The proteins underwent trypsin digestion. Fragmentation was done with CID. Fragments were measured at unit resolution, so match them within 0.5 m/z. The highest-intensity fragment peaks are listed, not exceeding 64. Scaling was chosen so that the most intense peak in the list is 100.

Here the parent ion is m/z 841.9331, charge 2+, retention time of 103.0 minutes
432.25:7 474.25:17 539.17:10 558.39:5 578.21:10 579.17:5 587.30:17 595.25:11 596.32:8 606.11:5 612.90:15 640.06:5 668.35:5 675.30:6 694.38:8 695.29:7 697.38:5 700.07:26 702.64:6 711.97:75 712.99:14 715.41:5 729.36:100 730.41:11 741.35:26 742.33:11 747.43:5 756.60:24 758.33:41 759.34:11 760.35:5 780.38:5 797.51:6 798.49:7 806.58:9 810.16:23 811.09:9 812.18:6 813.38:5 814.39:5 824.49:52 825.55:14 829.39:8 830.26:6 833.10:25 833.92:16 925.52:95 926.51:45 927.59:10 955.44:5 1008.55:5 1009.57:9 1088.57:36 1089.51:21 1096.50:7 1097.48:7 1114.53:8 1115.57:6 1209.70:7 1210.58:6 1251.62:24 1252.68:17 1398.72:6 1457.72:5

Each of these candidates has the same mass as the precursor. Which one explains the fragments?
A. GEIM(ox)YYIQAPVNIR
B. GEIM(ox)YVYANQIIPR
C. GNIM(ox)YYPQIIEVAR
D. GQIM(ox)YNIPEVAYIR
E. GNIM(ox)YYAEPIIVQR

The answer is C, GNIM(ox)YYPQIIEVAR.

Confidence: very high, 99%
Assigned peaks: 432.25 [b4] | 474.25 [y4] | 578.21 [b5-NH3] | 579.17 [b5-NH3 13C] | 587.30 [y5] | 595.25 [b5] | 700.07 [y11^2+] | 741.35 [b6-NH3] | 742.33 [b6-NH3 13C] | 756.60 [y12^2+] | 758.33 [b6] | 759.34 [b6 13C] | 833.10 [prec-H2O^2+] | 925.52 [y8] | 926.51 [y8 13C] | 955.44 [a8] | 1088.57 [y9] | 1089.51 [y9 13C] | 1096.50 [b9] | 1209.70 [b10] | 1210.58 [b10 13C] | 1251.62 [y10] | 1252.68 [y10 13C] | 1398.72 [y11]